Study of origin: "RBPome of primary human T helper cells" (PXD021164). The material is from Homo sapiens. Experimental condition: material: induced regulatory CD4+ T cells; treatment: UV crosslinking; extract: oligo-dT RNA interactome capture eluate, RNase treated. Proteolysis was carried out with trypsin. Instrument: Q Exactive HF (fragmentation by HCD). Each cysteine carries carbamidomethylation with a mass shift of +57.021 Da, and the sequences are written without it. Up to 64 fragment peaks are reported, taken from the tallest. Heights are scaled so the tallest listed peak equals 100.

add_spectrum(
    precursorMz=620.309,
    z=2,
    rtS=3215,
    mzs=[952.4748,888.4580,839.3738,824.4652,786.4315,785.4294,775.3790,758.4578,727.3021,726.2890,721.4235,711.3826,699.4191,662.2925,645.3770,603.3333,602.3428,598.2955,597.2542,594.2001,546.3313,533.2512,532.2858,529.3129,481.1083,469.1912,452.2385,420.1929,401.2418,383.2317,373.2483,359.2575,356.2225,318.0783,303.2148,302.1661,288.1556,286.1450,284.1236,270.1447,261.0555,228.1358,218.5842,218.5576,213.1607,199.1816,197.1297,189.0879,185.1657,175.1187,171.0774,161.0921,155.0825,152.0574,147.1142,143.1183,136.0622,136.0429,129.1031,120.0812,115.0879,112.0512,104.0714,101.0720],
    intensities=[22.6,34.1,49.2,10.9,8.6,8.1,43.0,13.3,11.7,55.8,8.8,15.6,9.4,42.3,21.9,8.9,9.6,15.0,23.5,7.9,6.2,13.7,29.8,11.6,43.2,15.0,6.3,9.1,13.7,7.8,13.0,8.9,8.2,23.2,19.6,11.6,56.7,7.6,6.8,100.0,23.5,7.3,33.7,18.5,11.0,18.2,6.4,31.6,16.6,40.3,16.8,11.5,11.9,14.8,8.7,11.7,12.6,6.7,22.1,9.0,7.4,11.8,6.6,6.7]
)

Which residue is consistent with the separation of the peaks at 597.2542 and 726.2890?
The difference is 129.0348, which corresponds to glutamate (E), residue mass 129.0426.

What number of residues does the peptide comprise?
10 residues long.

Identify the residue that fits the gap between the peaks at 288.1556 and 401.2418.
Measured gap 113.0862 versus residue mass 113.0841: a match to leucine or isoleucine (L/I).

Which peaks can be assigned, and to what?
[(175.1187, "y1 +R"), (469.1912, "y3 +M(ox)M(ox)"), (597.2542, "y4 +Q"), (726.2890, "y5 +E"), (839.3738, "y6 +L"), (420.1929, "y6++"), (952.4748, "y7 +L"), (189.0879, "b2 +TS"), (288.1556, "b3 +V"), (401.2418, "b4 +L"), (533.2512, "y4-CH4SO"), (662.2925, "y5-CH4SO"), (775.3790, "y6-CH4SO"), (888.4580, "y7-CH4SO"), (171.0774, "b2-H2O"), (270.1447, "b3-H2O"), (383.2317, "b4-H2O"), (161.0921, "a2"), (373.2483, "a4"), (101.0720, "imm. Q")]

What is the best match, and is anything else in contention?
- TSVLLEQM(ox)M(ox)R, 99%